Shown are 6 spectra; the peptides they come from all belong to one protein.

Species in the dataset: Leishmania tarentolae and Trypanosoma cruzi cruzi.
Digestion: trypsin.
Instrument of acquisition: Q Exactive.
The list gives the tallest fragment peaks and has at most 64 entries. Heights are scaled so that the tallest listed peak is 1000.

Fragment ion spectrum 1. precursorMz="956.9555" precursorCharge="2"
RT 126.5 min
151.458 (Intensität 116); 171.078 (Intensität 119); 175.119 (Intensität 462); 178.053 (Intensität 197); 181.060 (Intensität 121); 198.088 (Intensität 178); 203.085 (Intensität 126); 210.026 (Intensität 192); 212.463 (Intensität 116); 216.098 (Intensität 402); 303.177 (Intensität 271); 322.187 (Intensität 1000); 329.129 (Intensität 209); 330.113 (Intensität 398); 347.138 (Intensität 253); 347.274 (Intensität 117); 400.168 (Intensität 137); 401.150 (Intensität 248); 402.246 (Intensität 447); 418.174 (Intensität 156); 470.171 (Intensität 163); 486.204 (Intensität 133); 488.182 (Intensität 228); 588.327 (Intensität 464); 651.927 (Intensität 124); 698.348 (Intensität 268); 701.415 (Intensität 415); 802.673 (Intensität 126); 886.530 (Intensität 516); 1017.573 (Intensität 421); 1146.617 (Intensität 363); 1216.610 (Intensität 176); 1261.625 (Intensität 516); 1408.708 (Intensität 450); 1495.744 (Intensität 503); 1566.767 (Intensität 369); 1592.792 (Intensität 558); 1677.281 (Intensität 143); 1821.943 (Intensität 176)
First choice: QSMASFDEMGKLWVQR, confident
Fragment matches:
y(1) 175.119
b(2)-H2O 198.088
MA internal 203.085
b(2) 216.098
y(2) 303.177
b(3)-H2O 329.129
b(3)-NH3 330.113
b(3) 347.138
b(4)-H2O 400.168
b(4)-NH3 401.150
y(3) 402.246
b(4) 418.174
b(5)-NH3 488.182
y(4) 588.327
y(5) 701.415
y(7) 886.530
y(8) 1017.573
y(9) 1146.617
y(10) 1261.625
y(11) 1408.708
y(12) 1495.744
y(13) 1566.767

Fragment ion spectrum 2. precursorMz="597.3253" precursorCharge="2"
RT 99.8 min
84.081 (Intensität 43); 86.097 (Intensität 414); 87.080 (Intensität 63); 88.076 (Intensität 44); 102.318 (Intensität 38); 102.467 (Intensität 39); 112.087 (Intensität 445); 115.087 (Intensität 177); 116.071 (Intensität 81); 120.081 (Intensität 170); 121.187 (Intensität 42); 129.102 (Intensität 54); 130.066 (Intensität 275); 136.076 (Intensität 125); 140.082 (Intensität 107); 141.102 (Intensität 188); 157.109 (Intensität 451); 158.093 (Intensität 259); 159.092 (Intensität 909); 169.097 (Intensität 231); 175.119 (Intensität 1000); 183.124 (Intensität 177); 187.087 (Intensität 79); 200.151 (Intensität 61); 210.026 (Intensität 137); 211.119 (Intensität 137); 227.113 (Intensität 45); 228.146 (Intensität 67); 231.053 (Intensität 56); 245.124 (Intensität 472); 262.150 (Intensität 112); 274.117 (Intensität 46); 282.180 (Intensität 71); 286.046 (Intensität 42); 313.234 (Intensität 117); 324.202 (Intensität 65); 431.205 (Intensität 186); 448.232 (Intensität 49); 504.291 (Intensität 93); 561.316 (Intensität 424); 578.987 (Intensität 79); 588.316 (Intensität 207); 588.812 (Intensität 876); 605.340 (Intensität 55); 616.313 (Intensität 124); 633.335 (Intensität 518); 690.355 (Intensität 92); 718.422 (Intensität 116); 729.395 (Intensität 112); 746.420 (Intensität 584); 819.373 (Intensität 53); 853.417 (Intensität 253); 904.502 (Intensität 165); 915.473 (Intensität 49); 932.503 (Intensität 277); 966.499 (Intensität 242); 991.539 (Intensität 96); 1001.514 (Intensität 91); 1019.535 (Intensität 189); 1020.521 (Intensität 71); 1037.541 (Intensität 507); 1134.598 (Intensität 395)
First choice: RAIYELWSR, confident
Fragment matches:
Imm-L/I 86.097
Imm-R-NH3 112.087
Imm-Y 136.076
y(1)-H2O 157.109
y(1)-NH3 158.093
Imm-W 159.092
y(1) 175.119
a(2) 200.151
b(2)-NH3 211.119
b(2) 228.146
y(2)-NH3 245.124
y(2) 262.150
WS internal 274.117
a(3) 313.234
b(3)-NH3 324.202
y(3)-NH3 431.205
y(3) 448.232
b(4) 504.291
y(4) 561.316
precursor-H2O++ 588.316
precursor-NH3++ 588.812
a(5) 605.340
b(5)-NH3 616.313
b(5) 633.335
y(5) 690.355
a(6) 718.422
b(6)-NH3 729.395
b(6) 746.420
y(6) 853.417
a(7) 904.502
b(7)-NH3 915.473
b(7) 932.503
y(7) 966.499
a(8) 991.539
b(8)-H2O 1001.514
b(8) 1019.535
y(8)-NH3 1020.521
y(8) 1037.541

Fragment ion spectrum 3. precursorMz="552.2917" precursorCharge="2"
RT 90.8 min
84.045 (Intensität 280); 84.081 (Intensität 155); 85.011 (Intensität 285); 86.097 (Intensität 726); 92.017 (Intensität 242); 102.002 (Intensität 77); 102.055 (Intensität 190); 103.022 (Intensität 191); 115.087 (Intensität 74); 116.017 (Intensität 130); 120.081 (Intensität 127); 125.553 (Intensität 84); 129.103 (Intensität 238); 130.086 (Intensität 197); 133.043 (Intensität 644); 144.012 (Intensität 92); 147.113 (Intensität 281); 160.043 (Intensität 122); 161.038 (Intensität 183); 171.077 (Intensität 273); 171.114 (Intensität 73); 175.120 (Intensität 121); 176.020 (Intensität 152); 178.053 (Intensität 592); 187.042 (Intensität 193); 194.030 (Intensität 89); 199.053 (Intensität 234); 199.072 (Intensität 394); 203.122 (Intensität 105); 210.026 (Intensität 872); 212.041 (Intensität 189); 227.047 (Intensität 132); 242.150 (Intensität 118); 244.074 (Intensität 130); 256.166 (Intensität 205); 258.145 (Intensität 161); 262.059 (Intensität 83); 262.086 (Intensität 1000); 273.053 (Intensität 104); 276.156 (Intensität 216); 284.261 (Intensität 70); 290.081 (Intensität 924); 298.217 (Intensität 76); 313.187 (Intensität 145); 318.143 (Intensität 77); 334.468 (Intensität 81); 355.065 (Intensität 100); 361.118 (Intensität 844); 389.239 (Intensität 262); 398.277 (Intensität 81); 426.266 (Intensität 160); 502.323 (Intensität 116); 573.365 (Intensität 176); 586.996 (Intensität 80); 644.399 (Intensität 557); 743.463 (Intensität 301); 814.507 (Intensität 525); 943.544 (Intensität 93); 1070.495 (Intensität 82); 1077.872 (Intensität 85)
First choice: C[Carbamidomethyl]EAVAALLEK, confident
Fragment matches:
Imm-E-H2O 84.045
Imm-K-NH3 84.081
Imm-L/I 86.097
Imm-E 102.055
y(1)-H2O 129.103
y(1)-NH3 130.086
a(1) 133.043
y(1) 147.113
AV internal 171.114
AVA internal 242.150
AAL internal 256.166
y(2)-H2O 258.145
a(2) 262.086
y(2) 276.156
b(2) 290.081
AVAA internal 313.187
b(3) 361.118
y(3) 389.239
y(4) 502.323
y(5) 573.365
y(6) 644.399
y(7) 743.463
y(8) 814.507
y(9) 943.544

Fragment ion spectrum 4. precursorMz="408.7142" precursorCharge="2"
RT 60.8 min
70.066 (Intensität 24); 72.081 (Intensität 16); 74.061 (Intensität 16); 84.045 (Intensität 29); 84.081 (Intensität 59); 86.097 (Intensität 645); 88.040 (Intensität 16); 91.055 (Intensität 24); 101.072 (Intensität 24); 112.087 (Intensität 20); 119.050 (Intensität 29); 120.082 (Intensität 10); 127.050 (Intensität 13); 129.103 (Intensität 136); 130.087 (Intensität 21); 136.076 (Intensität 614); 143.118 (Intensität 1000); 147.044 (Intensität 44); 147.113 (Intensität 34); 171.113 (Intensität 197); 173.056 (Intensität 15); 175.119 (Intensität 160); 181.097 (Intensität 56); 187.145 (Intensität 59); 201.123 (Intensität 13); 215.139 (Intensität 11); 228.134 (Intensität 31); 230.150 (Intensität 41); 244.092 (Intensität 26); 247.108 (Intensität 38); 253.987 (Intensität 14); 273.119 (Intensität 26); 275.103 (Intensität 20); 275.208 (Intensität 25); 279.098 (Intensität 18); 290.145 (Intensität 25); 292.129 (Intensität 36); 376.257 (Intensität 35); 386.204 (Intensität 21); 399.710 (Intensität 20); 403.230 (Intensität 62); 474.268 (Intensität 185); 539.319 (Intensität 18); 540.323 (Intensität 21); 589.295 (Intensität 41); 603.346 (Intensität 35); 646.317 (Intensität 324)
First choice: GLGDALDR, confident
Fragment matches:
Imm-L/I 86.097
Imm-D 88.040
Imm-R-NH3 112.087
a(2) 143.118
b(2) 171.113
GD internal 173.056
y(1) 175.119
b(3) 228.134
GDA internal 244.092
y(2)-NH3 273.119
y(2) 290.145
y(3)-NH3 386.204
precursor-H2O++ 399.710
y(3) 403.230
y(4) 474.268
y(5) 589.295
y(6) 646.317

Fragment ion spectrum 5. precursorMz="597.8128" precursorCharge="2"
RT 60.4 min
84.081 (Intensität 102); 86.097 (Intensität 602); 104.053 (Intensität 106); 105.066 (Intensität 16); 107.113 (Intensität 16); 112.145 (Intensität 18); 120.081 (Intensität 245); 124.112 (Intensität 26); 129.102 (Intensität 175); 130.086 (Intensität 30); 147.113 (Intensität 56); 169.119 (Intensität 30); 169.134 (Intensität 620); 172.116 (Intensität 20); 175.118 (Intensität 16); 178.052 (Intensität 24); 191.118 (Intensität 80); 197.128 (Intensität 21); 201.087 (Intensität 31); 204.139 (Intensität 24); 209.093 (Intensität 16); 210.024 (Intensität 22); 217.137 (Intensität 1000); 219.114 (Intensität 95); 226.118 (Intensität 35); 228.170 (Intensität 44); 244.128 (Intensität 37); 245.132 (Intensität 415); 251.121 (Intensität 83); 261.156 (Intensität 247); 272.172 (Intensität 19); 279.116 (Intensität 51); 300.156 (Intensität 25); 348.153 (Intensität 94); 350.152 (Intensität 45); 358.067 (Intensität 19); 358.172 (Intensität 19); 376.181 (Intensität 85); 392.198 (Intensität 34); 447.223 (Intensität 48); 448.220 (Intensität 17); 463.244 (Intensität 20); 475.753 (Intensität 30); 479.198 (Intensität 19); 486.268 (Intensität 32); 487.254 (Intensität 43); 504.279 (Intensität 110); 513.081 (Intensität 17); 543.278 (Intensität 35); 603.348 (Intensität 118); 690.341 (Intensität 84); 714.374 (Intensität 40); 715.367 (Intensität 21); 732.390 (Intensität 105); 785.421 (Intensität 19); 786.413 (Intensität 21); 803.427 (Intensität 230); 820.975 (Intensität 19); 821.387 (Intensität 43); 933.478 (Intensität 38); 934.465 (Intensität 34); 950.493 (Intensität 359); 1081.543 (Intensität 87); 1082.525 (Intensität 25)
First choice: IMFAEVKDNK, confident
Fragment matches:
Imm-K-NH3 84.081
Imm-L/I 86.097
Imm-M 104.053
Imm-F 120.081
y(1)-H2O 129.102
y(1)-NH3 130.086
y(1) 147.113
FA-CO internal 191.118
AE internal 201.087
a(2) 217.137
FA internal 219.114
VK internal 228.170
y(2)-NH3 244.128
b(2) 245.132
MF-CO internal 251.121
y(2) 261.156
MF internal 279.116
AEV internal 300.156
FAE internal 348.153
MFA internal 350.152
y(3)-H2O 358.172
y(3) 376.181
b(3) 392.198
FAEV internal 447.223
y(8)++ 475.753
MFAE internal 479.198
y(4)-H2O 486.268
y(4)-NH3 487.254
y(4) 504.279
y(5) 603.348
y(6)-H2O 714.374
y(6)-NH3 715.367
y(6) 732.390
y(7)-H2O 785.421
y(7) 803.427
y(8)-NH3 933.478
b(8) 934.465
y(8) 950.493
y(9) 1081.543

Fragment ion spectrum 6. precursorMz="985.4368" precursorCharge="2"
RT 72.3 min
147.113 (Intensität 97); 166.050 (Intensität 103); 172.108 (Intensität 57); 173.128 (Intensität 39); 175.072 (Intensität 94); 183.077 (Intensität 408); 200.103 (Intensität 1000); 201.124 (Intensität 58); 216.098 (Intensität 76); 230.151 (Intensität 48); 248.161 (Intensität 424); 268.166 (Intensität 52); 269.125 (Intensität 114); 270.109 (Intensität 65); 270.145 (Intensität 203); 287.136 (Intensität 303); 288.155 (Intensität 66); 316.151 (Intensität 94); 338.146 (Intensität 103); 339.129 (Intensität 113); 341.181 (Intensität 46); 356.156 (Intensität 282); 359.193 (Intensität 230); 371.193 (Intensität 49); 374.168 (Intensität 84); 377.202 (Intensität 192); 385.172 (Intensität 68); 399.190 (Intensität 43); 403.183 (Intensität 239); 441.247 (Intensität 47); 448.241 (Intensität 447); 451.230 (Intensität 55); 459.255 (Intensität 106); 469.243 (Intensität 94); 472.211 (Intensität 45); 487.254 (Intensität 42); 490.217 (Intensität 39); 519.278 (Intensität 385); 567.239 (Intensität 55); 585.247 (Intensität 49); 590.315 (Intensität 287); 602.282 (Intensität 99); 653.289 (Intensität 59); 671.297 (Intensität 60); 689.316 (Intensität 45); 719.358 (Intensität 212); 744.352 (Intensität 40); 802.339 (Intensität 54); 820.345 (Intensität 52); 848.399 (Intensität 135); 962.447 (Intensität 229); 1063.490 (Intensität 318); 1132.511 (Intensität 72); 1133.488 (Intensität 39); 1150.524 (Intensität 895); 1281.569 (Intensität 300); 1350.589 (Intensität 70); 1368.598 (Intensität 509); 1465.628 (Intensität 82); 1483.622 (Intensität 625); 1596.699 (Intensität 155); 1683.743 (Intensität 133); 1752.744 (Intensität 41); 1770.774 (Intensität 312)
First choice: AQSSLDSMSTNEEAAAETK, confident
Fragment matches:
y(1) 147.113
a(2) 172.108
SL-CO internal 173.128
SS internal 175.072
b(2)-NH3 183.077
b(2) 200.103
SL internal 201.124
QS internal 216.098
y(2)-H2O 230.151
y(2) 248.161
b(3)-H2O 269.125
b(3)-NH3 270.109
SSL-H2O internal 270.145
b(3) 287.136
SSL internal 288.155
SLD internal 316.151
b(4)-H2O 356.156
y(3)-H2O 359.193
b(4) 374.168
y(3) 377.202
SSLD internal 403.183
y(4) 448.241
a(5) 459.255
b(5)-H2O 469.243
b(5) 487.254
y(5) 519.278
b(6)-NH3 585.247
y(6) 590.315
b(6) 602.282
b(7)-H2O 671.297
b(7) 689.316
y(7) 719.358
b(8)-H2O 802.339
b(8) 820.345
y(8) 848.399
y(9) 962.447
y(10) 1063.490
y(11)-H2O 1132.511
y(11)-NH3 1133.488
y(11) 1150.524
y(12) 1281.569
y(13)-H2O 1350.589
y(13) 1368.598
y(14) 1483.622
y(15) 1596.699
y(16) 1683.743
y(17) 1770.774

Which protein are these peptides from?
Uncharacterized protein (LtaPh_2822600, A0A640KM97, Leishmania tarentolae).

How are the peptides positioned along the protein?
RAIYELWSR (94-102), AQSSLDSMSTNEEAAAETK (110-128), CEAVAALLEK (134-143), GLGDALDR (159-166), IMFAEVKDNK (292-301), QSMASFDEMGKLWVQR (306-321).

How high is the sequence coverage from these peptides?
Coverage 22% (72/330 residues).